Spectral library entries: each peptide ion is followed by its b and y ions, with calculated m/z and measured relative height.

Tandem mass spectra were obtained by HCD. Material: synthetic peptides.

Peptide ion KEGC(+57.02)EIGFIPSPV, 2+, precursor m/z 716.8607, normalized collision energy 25
* 215.139=100 (y2)
* 302.171=6 (y3)
* 399.224=76 (y4)
* 512.308=8 (y5)
* 517.752=1 (b9(2+))
* 566.279=2 (b10(2+))
* 604.240=2 (b5)
* 609.795=2 (b11(2+))
* 658.321=2 (b12(2+))
* 716.398=7 (y7)
* 774.345=1 (b7)
* 921.413=11 (b8)
* 1034.498=72 (b9)
* 1131.550=1 (b10)
* 1218.582=23 (b11)

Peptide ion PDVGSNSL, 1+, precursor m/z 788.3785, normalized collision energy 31
* 213.087=100 (b2)
* 219.134=7 (y2)
* 312.155=49 (b3)
* 369.177=22 (b4)
* 456.209=25 (b5)
* 477.230=8 (y5)
* 570.252=19 (b6)
* 576.299=13 (y6)
* 657.284=19 (b7)

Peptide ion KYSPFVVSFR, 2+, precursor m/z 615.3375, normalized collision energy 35
* 175.119=11 (y1)
* 292.166=19 (b2)
* 322.187=2 (y2)
* 379.198=15 (b3)
* 409.219=9 (y3)
* 426.242=10 (y7(2+))
* 469.758=4 (y8(2+))
* 508.288=16 (y4)
* 607.356=16 (y5)
* 722.387=2 (b6)
* 754.425=14 (y6)
* 851.477=93 (y7)
* 908.488=4 (b8)
* 938.509=100 (y8)
* 1101.573=51 (y9)

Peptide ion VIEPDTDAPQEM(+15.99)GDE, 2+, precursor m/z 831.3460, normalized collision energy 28
* 148.060=23 (y1)
* 213.160=49 (b2)
* 263.087=12 (y2)
* 342.202=25 (b3)
* 467.144=28 (y4)
* 554.282=2 (b5)
* 596.187=14 (y5)
* 655.330=5 (b6)
* 770.357=9 (b7)
* 821.298=100 (y7)
* 841.394=42 (b8)
* 892.335=14 (y8)
* 938.447=2 (b9)
* 1007.362=1 (y9)
* 1066.505=8 (b10)
* 1108.410=1 (y10)
* 1195.548=7 (b11)
* 1320.490=13 (y12)
* 1342.583=4 (b12)

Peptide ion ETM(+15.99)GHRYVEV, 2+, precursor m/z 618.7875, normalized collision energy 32
* 118.086=18 (y1)
* 231.098=13 (b2)
* 247.129=15 (y2)
* 346.197=4 (y3)
* 364.661=11 (b6(2+))
* 378.133=3 (b3)
* 401.714=6 (y6(2+))
* 430.225=6 (y7(2+))
* 446.193=29 (b7(2+))
* 495.727=43 (b8(2+))
* 503.742=20 (y8(2+))
* 560.248=49 (b9(2+))
* 572.213=4 (b5)
* 665.362=46 (y5)
* 728.314=16 (b6)
* 802.421=40 (y6)
* 859.442=100 (y7)
* 891.378=13 (b7)
* 990.446=20 (b8)
* 1006.477=26 (y8)
* 1119.489=8 (b9)

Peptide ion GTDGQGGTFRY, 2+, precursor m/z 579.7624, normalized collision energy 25
* 159.076=18 (b2)
* 182.081=7 (y1)
* 274.103=9 (b3)
* 331.125=11 (b4)
* 338.182=10 (y2)
* 414.704=4 (y7(2+))
* 443.214=2 (y8(2+))
* 459.183=12 (b5)
* 485.251=12 (y3)
* 489.225=7 (b10(2+))
* 500.728=6 (y9(2+))
* 516.205=3 (b6)
* 551.252=3 (y10(2+))
* 586.298=9 (y4)
* 643.320=23 (y5)
* 700.341=100 (y6)
* 828.400=12 (y7)
* 885.421=21 (y8)
* 977.444=2 (b10)
* 1000.448=18 (y9)

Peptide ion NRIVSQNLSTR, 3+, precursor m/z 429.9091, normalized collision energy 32
* 175.119=20 (y1)
* 238.645=1 (y4(2+))
* 242.156=2 (b4(2+))
* 271.151=31 (b2)
* 276.167=16 (y2)
* 285.672=4 (b5(2+))
* 363.199=100 (y3)
* 384.235=54 (b3)
* 406.722=2 (b7(2+))
* 463.264=1 (b8(2+))
* 476.283=41 (y4)
* 483.304=57 (b4)
* 570.336=23 (b5)
* 590.326=52 (y5)
* 698.394=27 (b6)
* 718.384=4 (y6)
* 805.416=6 (y7)
* 812.437=32 (b7)

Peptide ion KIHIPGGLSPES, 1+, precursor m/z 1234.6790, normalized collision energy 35
* 242.186=2 (b2)
* 332.145=26 (y3)
* 379.245=15 (b3)
* 419.177=17 (y4)
* 492.329=42 (b4)
* 589.382=1 (b5)
* 646.404=2 (b6)
* 703.425=4 (b7)
* 743.357=100 (y8)
* 816.509=7 (b8)
* 856.441=9 (y9)
* 903.541=7 (b9)
* 993.500=6 (y10)
* 1129.636=2 (b11)

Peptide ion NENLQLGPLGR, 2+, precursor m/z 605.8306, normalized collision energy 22
* 175.119=3 (y1)
* 232.140=20 (y2)
* 244.093=39 (b2)
* 358.136=21 (b3)
* 370.724=1 (y7(2+))
* 427.266=1 (y8(2+))
* 442.277=27 (y4)
* 471.220=32 (b4)
* 484.288=7 (y9(2+))
* 499.299=100 (y5)
* 548.809=4 (y10(2+))
* 599.278=20 (b5)
* 612.383=62 (y6)
* 712.362=29 (b6)
* 740.441=53 (y7)
* 769.384=8 (b7)
* 853.525=20 (y8)
* 967.568=35 (y9)
* 979.521=6 (b9)

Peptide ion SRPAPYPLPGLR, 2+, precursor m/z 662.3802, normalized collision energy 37
* 175.119=41 (y1)
* 244.140=48 (b2)
* 288.203=2 (y2)
* 326.711=2 (y6(2+))
* 336.677=2 (b6(2+))
* 385.203=6 (b7(2+))
* 412.230=6 (b4)
* 442.277=20 (y4)
* 456.769=8 (y8(2+))
* 540.814=4 (y10(2+))
* 555.361=2 (y5)
* 618.864=2 (y11(2+))
* 652.414=46 (y6)
* 672.346=29 (b6)
* 769.399=2 (b7)
* 815.477=6 (y7)
* 882.483=21 (b8)
* 912.530=52 (y8)
* 983.567=10 (y9)
* 1036.557=9 (b10)
* 1080.620=100 (y10)
* 1149.641=6 (b11)

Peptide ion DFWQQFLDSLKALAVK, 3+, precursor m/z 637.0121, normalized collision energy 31
* 147.113=100 (y1)
* 246.181=56 (y2)
* 263.103=78 (b2)
* 317.218=50 (y3)
* 415.279=39 (y8(2+))
* 430.302=22 (y4)
* 449.182=39 (b3)
* 472.792=44 (y9(2+))
* 501.340=50 (y5)
* 529.334=44 (y10(2+))
* 577.241=6 (b4)
* 602.869=94 (y11(2+))
* 629.434=44 (y6)
* 666.898=100 (y12(2+))
* 730.927=72 (y13(2+))
* 742.519=11 (y7)
* 823.967=94 (y14(2+))
* 829.551=44 (y8)
* 944.578=72 (y9)
* 1057.662=44 (y10)
* 1204.730=44 (y11)
* 1332.789=22 (y12)

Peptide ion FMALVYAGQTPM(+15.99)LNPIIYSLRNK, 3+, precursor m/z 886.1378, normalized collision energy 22
* 279.116=10 (b2)
* 350.153=25 (b3)
* 447.264=2 (y7(2+))
* 463.237=19 (b4)
* 552.332=3 (y9(2+))
* 562.306=18 (b5)
* 609.354=1 (y10(2+))
* 617.373=3 (y5)
* 725.369=8 (b6)
* 780.436=5 (y6)
* 787.940=22 (y13(2+))
* 796.406=8 (b7)
* 838.464=15 (y14(2+))
* 853.428=2 (b8)
* 893.520=3 (y7)
* 902.493=8 (y15(2+))
* 931.004=61 (y16(2+))
* 966.522=41 (y17(2+))
* 981.486=2 (b9)
* 1048.054=100 (y18(2+))
* 1082.534=3 (b10)
* 1097.588=41 (y19(2+))
* 1103.657=4 (y9)
* 1154.130=9 (y20(2+))
* 1189.649=19 (y21(2+))
* 1255.169=1 (y22(2+))
* 1574.872=2 (y13)

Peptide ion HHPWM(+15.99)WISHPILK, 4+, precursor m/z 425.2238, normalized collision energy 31
* 138.066=3 (b2(2+))
* 147.113=41 (y1)
* 187.144=4 (y3(2+))
* 235.670=52 (y4(2+))
* 260.197=37 (y2)
* 275.125=100 (b2)
* 279.632=31 (b4(2+))
* 304.200=4 (y5(2+))
* 347.716=4 (y6(2+))
* 353.150=20 (b5(2+))
* 373.281=14 (y3)
* 404.258=3 (y7(2+))
* 446.190=3 (b6(2+))
* 470.334=73 (y4)
* 475.257=4 (y11(3+))
* 497.298=9 (y8(2+))
* 558.257=14 (b4)
* 570.815=4 (y9(2+))
* 607.393=12 (y5)
* 614.777=8 (b9(2+))
* 694.425=32 (y6)
* 705.293=15 (b5)
* 807.509=20 (y7)
* 891.372=3 (b6)